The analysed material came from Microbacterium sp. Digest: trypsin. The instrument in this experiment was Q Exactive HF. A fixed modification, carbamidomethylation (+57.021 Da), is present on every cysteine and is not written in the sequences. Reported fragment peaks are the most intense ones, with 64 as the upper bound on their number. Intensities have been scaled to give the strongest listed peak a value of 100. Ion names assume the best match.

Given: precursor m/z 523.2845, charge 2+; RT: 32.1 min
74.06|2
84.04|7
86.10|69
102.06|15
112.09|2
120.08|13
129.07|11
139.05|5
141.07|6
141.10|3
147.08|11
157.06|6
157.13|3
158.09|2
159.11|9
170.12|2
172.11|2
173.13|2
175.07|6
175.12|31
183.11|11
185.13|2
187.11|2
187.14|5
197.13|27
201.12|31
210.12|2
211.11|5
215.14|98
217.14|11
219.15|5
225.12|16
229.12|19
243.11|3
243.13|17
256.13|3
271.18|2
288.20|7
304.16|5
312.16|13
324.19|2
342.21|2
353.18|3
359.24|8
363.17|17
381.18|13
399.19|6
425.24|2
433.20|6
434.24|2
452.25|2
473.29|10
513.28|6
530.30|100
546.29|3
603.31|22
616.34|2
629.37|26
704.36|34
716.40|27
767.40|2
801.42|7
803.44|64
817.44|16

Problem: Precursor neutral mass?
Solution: That works out to 1044.554 Da: (m/z − 1.00728) × 2.

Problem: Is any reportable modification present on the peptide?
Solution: No modifications to list.

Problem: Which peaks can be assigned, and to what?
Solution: y1 (175.12); y2 (288.20); y3 (359.24); y4 (473.29); y5 (530.30); y6 (629.37); y7 (716.40); y8 (803.44); b2 (243.13); y1-17 (158.09); y2-17 (271.18); y3-17 (342.21); y5-17 (513.28); b2-18 (225.12); b3-18 (312.16); b4-18 (399.19); a1 (102.06); a2 (215.14); int. SS-28 (147.08); int. SS-18 (157.06); int. AL-28 (157.13); int. SV-28 (159.11); int. LS-28 (173.13); int. SS (175.07); int. LS-18 (183.11); int. AL (185.13); int. SV (187.11); int. LS (201.12); int. GNA (243.11); imm. E-18 (84.04); imm. L/I (86.10); imm. R-17 (112.09)

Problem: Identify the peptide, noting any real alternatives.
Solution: ELSSVGNALR (almost certain)

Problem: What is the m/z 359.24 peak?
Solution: m/z 359.24 is labelled y3, which refers to the last 3 residues (ALR), charge 1+.